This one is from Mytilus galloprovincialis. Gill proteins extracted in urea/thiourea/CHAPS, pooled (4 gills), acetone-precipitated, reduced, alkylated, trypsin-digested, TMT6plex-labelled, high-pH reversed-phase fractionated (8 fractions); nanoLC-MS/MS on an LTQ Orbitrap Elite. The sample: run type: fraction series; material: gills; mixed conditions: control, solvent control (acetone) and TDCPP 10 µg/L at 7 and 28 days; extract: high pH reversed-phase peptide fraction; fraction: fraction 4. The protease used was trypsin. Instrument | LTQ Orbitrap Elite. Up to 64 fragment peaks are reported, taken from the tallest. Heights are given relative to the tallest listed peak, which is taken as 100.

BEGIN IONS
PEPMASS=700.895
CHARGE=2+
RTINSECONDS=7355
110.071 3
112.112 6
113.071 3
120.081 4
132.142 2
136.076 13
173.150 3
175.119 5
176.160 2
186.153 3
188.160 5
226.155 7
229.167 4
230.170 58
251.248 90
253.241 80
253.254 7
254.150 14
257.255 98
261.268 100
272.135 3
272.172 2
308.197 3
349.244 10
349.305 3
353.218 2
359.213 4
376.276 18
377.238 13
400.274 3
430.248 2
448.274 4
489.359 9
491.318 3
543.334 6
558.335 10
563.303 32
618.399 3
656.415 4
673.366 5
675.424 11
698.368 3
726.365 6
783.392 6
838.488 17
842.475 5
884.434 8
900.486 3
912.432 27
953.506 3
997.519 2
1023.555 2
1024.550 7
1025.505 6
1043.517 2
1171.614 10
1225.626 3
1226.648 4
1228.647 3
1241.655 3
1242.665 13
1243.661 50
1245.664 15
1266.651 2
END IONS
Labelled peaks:
y1: 376.276
y2: 489.359
y3: 618.399
y4: 675.424
y5: 838.488
y6: 953.506
y7: 1024.550
b1: 377.238
b2: 448.274
b3: 563.303
b4: 726.365
b5: 783.392
b6: 912.432
b7: 1025.505
a1: 349.244
a4: 698.368
a6: 884.434
a7: 997.519
imm(F): 120.081
imm(Y): 136.076
cleaved tag: 230.170
Interpretation: (+229.16)-FADYGEIK(+229.16) (prob. 99%)
Chemical formula: C60[13C]8H103N11[15N]2O18 | Explained intensity: 30% | Cleavages seen: 7 of 7 | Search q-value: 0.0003 | Protein's organism: Mytilus galloprovincialis | Order not fixed by the main ion series: none